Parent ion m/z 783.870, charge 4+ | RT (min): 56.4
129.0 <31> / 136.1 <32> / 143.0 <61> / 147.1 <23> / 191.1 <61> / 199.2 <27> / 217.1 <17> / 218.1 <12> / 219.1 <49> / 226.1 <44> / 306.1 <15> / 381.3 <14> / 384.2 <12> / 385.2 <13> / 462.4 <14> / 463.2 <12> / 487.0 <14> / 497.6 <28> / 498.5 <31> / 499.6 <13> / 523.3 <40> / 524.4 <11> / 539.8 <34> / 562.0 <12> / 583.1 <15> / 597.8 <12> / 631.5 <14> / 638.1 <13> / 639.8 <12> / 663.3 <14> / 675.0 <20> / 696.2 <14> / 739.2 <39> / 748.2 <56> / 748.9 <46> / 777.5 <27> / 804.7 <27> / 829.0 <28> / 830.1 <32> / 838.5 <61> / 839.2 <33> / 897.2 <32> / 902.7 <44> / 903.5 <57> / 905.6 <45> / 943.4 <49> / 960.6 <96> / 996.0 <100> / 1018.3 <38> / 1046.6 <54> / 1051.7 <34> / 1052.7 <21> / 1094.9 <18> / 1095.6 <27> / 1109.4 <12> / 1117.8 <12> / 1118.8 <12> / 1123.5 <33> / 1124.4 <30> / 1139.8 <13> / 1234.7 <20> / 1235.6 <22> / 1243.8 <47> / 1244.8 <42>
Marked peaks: y1 147.1, y5 523.3, y15 2+ 838.5, y16 2+ 902.7, y17 2+ 960.6, y18 2+ 996.0, y19 2+ 1046.6, y20 2+ 1094.9, y23 2+ 1243.8, b2 219.1, b3 306.1, b9 943.4, b20 2+ 1051.7, y1-H2O 129.0, y23-H2O 2+ 1234.7, b11-H2O 1123.5, a2 191.1, Imm-Y 136.1, y5 13C 524.4
Assignment: SMSDPKPLSPTADESSRAPFQYSEGFTAK isolated at M+1 [0.90]
Molecular formula: C136H207N35O48S
Monoisotopic mass: 3130.4553 Da
Matched intensity: 42%
Bonds covered: 12 of 28
Stretches of unproven order: S1-M2, D4-K6, P7-S9, S15-F20, Q21-E24, G25-A28

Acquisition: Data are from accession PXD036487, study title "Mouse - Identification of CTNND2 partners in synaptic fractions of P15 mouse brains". The biological source of the sample is Mus musculus. Recorded for this sample: strain: Swiss; material: brain synaptic membrane fraction; time: postnatal day 15. The enzyme used for digestion was trypsin. Peptides were fragmented with HCD and the spectra were recorded on Orbitrap Fusion. The fragment scans are low resolution (about ±0.5 m/z).